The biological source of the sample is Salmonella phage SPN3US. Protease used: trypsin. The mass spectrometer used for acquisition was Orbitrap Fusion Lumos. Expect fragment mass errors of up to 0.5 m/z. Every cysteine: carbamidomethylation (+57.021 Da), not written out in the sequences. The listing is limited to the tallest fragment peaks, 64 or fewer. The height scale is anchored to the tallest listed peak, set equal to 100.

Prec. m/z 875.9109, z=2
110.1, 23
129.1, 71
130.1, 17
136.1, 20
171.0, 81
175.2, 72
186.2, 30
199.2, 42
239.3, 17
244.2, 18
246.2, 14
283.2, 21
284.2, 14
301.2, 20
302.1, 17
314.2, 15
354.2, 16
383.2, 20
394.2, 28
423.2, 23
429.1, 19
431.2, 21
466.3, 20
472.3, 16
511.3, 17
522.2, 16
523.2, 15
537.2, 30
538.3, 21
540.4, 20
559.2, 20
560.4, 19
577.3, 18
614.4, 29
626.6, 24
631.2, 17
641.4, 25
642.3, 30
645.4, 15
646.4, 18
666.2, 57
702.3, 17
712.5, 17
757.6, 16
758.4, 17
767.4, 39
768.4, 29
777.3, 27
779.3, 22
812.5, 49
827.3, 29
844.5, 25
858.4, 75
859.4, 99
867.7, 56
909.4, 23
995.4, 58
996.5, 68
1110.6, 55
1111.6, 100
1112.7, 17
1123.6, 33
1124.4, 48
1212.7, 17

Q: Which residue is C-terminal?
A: R (arginine).

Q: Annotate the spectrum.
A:
175.2: y(1) +R
466.3: y(3) +MC
537.2: y(4) +A
666.2: y(5) +E
779.3: y(6) +L
995.4: y(8) +SE
1123.6: y(9) +Q
712.5: y(12)²⁺ +DGK
199.2: b(2) +VV
171.0: a(2)
472.3: a(5)

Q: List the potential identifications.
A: {"VVEDGKQSELEAMCR": "secure, 99%"}